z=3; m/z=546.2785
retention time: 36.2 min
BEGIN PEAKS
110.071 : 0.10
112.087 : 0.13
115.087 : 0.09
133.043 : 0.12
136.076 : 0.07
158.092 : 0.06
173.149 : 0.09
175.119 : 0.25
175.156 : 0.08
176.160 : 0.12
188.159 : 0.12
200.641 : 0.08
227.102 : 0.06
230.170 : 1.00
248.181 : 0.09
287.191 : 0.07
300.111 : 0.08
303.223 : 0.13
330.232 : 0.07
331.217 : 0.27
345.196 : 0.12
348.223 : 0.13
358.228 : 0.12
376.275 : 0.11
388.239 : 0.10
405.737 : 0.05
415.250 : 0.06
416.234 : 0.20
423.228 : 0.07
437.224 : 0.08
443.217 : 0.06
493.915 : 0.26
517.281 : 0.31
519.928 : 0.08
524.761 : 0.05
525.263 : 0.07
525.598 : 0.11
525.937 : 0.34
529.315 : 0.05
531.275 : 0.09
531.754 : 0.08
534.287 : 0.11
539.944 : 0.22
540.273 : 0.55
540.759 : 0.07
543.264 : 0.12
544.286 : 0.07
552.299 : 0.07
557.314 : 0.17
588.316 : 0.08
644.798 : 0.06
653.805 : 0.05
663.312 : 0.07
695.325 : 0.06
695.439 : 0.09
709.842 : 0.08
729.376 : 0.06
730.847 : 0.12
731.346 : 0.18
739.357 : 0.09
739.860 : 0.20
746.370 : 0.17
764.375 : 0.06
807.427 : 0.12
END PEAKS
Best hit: none found
Measured neutral mass: 1635.814 Da

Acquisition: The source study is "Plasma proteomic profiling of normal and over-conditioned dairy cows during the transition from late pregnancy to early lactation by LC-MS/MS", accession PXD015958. The analysed material came from Bos taurus. Experimental condition: strain: Holstein; material: blood plasma. Protease used: trypsin. Recorded on Q Exactive Plus.